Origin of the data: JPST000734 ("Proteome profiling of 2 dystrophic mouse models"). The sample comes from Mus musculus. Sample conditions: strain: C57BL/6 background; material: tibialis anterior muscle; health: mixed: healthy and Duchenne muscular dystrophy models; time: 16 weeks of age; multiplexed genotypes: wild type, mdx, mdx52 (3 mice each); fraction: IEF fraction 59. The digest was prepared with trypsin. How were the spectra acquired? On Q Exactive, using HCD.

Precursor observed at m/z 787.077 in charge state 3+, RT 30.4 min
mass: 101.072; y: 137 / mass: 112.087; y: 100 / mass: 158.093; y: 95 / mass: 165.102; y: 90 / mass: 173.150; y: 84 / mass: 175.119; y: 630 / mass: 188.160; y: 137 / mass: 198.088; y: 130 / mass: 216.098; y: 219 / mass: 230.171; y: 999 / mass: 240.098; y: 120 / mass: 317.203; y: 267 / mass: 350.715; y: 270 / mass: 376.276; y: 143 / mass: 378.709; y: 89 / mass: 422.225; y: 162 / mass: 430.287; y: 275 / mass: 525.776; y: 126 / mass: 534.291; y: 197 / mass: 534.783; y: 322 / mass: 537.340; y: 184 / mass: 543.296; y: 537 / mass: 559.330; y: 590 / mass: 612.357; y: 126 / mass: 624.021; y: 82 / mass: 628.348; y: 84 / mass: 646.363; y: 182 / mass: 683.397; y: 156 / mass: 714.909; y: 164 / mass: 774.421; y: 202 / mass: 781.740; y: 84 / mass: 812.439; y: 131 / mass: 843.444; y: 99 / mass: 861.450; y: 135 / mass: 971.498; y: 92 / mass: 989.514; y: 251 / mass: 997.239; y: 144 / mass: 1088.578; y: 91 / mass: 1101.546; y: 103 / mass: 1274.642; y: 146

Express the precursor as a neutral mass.
Neutral mass: 2358.209 Da; formula: (m/z − 1.00728) × 3.

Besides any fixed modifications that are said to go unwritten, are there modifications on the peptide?
Yes (a TMT 6/10/11-plex tag on the N-terminus).

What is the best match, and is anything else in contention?
* (tmt)-SLESQSQVADQQEANALRR: confident

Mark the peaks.
Imm-Q at 101.072; Imm-R-NH3 at 112.087; y1-NH3 at 158.093; y1 at 175.119; internal-SQ-H2O at 198.088; internal-SQ at 216.098; cleaved tag at 230.171; b1 at 317.203; y6^2+ at 350.715; b2 at 430.287; y9-H2O^2+ at 534.291; y9-NH3^2+ at 534.783; y9^2+ at 543.296; b3 at 559.330; y5-NH3 at 612.357; b4-H2O at 628.348; b4 at 646.363; y6-NH3 at 683.397; b5 at 774.421; y7-NH3 at 812.439; b6-H2O at 843.444; b6 at 861.450; b7-H2O at 971.498; b7 at 989.514; b8 at 1088.578; b10 at 1274.642

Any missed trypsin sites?
1 (after R18).

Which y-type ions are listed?
y1, y6 and y9.